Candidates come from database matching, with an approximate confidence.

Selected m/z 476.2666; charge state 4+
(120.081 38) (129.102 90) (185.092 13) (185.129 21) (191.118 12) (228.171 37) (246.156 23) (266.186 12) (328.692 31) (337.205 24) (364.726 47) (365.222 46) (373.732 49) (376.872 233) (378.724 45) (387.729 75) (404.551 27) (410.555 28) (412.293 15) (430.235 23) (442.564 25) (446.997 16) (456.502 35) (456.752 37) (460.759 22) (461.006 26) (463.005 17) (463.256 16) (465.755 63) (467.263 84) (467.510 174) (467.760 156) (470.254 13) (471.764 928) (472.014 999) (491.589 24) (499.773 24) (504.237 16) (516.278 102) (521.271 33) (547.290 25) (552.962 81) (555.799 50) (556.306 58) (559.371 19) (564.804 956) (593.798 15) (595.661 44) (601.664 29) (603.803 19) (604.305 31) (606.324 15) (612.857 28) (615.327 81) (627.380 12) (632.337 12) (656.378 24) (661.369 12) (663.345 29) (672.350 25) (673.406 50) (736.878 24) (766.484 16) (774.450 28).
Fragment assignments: precursor-NH3++++ = 472.01, y_10++ = 564.80, precursor-H2O++++ = 471.76, y_10+++ = 376.87, y_9++ = 516.28, y_11++ = 615.33, b_7++ = 387.73, y_8++ = 465.76, y_10-H2O++ isotope = 556.31, b_6 = 673.41, y_10-H2O++ = 555.80, b_7-H2O++ = 378.72, Imm-F = 120.08, b_2 = 228.17, y_8-H2O++ = 456.75, y_14+++ = 521.27, b_6-NH3++ = 328.69, y_12-H2O++ = 663.35, y_16+++ = 601.66, b_7 = 774.45, y_11+++ = 410.56, y_12++ = 672.35, b_6-NH3 = 656.38, y_13-H2O++ = 736.88, b_6++ = 337.21, y_7++ = 430.24, y_2 = 246.16, internal IA = 185.13, y_4 = 504.24, y_11-H2O++ = 606.32, b_4 = 412.29, y_5 = 632.34
Sequence: VKIAFNTPTAVQKEEAR - 99%
Modifications: none | Chemical formula: C84H140N24O26 | Calculated monoisotopic mass: 1901.0371 Da | Precursor error: +0.1 ppm | Intensity explained: 77% | Bonds covered: 13 of 16 | Observed mass: 1901.037 Da | Residues whose order the peaks leave open: V11-Q12, A16-R17

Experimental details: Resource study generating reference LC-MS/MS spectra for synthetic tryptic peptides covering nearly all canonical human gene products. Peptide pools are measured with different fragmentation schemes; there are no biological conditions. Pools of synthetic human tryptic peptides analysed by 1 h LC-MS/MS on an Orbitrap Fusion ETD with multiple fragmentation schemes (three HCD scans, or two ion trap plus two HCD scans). The sample: run type: standard. For these spectra the fragmentation method was HCD. The peptides are synthetic standards.